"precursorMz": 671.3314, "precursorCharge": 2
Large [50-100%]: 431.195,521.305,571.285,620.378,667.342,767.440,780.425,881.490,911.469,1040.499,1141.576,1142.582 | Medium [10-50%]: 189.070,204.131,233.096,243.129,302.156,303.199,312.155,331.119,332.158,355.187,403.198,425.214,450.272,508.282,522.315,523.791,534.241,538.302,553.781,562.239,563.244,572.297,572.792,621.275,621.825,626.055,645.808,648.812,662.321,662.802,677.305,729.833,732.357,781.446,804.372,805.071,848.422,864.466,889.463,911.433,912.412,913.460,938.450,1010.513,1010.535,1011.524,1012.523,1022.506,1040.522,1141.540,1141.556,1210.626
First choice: MGLEMLEIYSR
Reliability: 99%
Could also be: -
Modified residues: none
Calculated mass: 1340.6468 Da
Bonds covered: 8 of 10
Observed mass: 1340.648 Da
Residues whose order the peaks leave open: Y9-R11
Assigned peaks: y3+ +YSR 425.21, y4+ +I 538.30, y5+ +E 667.34, y6+ +L 780.43, y7+ +M 911.47, y8+ +E 1040.50, y10+ +GL 1210.63, b2+ +MG 189.07, b3+ +L 302.16, b4+ +E 431.20, b5+ +M 562.24, b7+ +LE 804.37, y8-H2O+ 1022.51, a5+ 534.24, precursor-H2O++ 662.32

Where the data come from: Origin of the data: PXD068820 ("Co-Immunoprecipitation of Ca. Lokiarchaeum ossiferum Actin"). The sample was obtained from Candidatus Lokiarchaeum ossiferum. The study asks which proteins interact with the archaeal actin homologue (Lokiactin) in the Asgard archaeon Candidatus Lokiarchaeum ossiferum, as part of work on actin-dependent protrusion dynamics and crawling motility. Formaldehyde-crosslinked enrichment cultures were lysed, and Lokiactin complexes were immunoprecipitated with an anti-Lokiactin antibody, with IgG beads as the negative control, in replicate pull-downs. Recorded for this sample: material: formaldehyde-crosslinked cell lysate; treatment: IgG beads (control); extract: immunoprecipitation, on-bead digest. Enzyme used for proteolysis: trypsin. Tandem mass spectra were obtained on timsTOF HT.